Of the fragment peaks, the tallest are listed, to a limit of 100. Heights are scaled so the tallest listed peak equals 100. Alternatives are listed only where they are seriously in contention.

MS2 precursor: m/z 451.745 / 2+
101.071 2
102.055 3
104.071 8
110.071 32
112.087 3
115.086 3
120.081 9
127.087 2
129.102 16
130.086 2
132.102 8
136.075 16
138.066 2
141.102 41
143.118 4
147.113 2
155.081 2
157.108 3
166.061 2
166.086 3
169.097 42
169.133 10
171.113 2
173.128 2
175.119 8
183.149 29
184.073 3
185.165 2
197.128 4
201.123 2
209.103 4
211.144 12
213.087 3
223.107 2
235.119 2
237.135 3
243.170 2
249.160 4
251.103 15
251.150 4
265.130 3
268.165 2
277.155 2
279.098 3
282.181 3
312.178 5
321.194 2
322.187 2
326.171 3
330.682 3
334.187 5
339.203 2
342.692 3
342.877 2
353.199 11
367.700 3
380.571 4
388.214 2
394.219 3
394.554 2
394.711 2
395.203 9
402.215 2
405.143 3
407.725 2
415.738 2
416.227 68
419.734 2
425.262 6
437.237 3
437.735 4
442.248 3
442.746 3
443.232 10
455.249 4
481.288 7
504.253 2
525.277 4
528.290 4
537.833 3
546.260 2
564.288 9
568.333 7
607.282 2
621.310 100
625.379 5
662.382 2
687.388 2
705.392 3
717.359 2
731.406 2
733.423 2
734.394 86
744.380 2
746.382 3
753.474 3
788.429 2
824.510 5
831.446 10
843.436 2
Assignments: y1 = 166.086 | y2 = 223.107 | y5 = 564.288 | y6 = 621.310 | y7 = 734.394 | y7^2 = 367.700 | y8 = 831.446 | y8^2 = 416.227 | b2 = 169.097 | b3 = 282.181 | b4 = 339.203 | b4-18 = 321.194 | a2 = 141.102 | precursor-17^2 = 443.232 | int(LG-28) = 143.118 | int(LG) = 171.113 | int(PL-28) = 183.149 | int(PL) = 211.144 | int(PLG) = 268.165 | int(PLGGR) = 481.288 | immonium Q = 101.071 | immonium R-17 = 112.087 | immonium F = 120.081
Assignment: APLGGRQGF
Confidence in the match: firm, 99%
Next best: -
Intensity explained: 58%; Backbone bonds with an ion: 6 of 8; From protein: Glutamyl-tRNA(Gln) amidotransferase subunit C, mitochondrial (GATC, O43716); Position in protein: 12-20; Protein's organism: Homo sapiens; Precursor neutral mass: 901.475 Da; Order not shown by the fragments: G5-Q7

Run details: organism=Homo sapiens. No protease step here; the peptides were measured undigested. Peptides were fragmented with HCD and the spectra were recorded on Q Exactive.